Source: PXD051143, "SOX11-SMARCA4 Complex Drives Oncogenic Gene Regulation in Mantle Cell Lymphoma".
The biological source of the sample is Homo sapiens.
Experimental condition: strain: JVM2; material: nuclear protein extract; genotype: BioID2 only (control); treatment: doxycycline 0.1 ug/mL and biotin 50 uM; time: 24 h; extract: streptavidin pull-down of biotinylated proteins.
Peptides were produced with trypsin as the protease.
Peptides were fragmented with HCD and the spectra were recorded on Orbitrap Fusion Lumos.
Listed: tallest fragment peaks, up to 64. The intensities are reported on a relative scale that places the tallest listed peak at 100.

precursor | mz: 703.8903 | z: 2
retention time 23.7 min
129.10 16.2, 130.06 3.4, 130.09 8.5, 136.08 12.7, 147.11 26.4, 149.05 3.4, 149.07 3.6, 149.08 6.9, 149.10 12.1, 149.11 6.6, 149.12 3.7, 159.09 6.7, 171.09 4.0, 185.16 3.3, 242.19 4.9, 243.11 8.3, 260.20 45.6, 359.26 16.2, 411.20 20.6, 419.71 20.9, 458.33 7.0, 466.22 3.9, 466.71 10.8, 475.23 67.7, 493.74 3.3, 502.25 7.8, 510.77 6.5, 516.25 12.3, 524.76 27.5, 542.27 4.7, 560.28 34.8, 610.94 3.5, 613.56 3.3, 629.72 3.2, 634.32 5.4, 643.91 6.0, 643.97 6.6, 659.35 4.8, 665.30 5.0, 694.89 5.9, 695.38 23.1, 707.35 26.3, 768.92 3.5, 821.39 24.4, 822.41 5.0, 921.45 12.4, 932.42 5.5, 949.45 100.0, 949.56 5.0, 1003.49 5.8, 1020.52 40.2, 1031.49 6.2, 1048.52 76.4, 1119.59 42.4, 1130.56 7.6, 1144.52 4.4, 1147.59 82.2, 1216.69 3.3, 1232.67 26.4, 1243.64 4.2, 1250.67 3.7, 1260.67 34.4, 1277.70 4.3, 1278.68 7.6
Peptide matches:
#1 RTNSTFNQVVLK (very high)
Mods: none
Chemical formula: C61H103N19O19
Theoretical neutral mass: 1405.7678 Da
Share of listed intensity explained: 82%
Bond coverage: 8 of 11
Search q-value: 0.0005
Protein: Large ribosomal subunit protein eL18 (RPL18, Q07020)
Protein positions: 38-49
Organism: Homo sapiens
Neutral mass: 1405.766 Da
Assigned peaks:
- 129.10: y1-H2O
- 130.09: y1-NH3
- 147.11: y1
- 242.19: y2-H2O
- 243.11: internal NQ
- 260.20: y2
- 359.26: y3
- 411.20: b7++
- 458.33: y4
- 466.22: b8-H2O++
- 466.71: b8-NH3++
- 475.23: b8++
- 516.25: b9-NH3++
- 524.76: b9++
- 542.27: b5-H2O
- 560.28: b5
- 694.89: precursor-H2O++
- 695.38: precursor-NH3++
- 707.35: b6
- 821.39: b7
- 921.45: a8
- 932.42: b8-NH3
- 949.45: b8
- 1020.52: a9
- 1031.49: b9-NH3
- 1048.52: b9
- 1119.59: a10
- 1130.56: b10-NH3
- 1147.59: b10
- 1232.67: a11
- 1243.64: b11-NH3
- 1250.67: y11
- 1260.67: b11